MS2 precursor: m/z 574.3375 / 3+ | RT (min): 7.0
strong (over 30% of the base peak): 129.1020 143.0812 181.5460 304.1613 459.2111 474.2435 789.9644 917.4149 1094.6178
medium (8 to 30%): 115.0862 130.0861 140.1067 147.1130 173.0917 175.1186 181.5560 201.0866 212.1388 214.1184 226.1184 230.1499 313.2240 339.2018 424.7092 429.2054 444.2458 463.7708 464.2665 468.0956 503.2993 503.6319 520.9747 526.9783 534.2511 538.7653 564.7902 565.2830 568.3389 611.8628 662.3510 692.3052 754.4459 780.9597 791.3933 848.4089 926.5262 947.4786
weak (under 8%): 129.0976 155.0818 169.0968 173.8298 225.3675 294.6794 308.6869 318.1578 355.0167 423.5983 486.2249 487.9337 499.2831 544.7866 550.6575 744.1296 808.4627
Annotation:
115.0862  a2
129.1020  y1-H2O
130.0861  y1-NH3
143.0812  b2
147.1130  y1
214.1184  b3
444.2458  y4
463.7708  y8++
499.2831  b5
503.2993  y13+++
503.6319  y13+++ isotope
526.9783  y14+++
550.6575  y15+++
568.3389  precursor-H2O+++
611.8628  y11++
754.4459  y13++
780.9597  y14-H2O++
789.9644  y14++
926.5262  y8
1094.6178  y10
Proposed peptide: AAATK[+56.0262]KPAPEKKPAEK
Probability correct: 40%
Close rivals: another sequence or form 60%
Observed mass: 1719.991 Da

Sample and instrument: Organisms in this study: Escherichia coli and Homo sapiens. Conditions of this sample: strain: A549; material: cells; treatment: 4% formaldehyde fixation; dose: 1 mM labeling reagent; time: 30 min labeling; medium: Ham's F-12K with 10% FBS. Proteins were subjected to digestion with trypsin. The instrument was Orbitrap Eclipse, and the fragmentation method was HCD.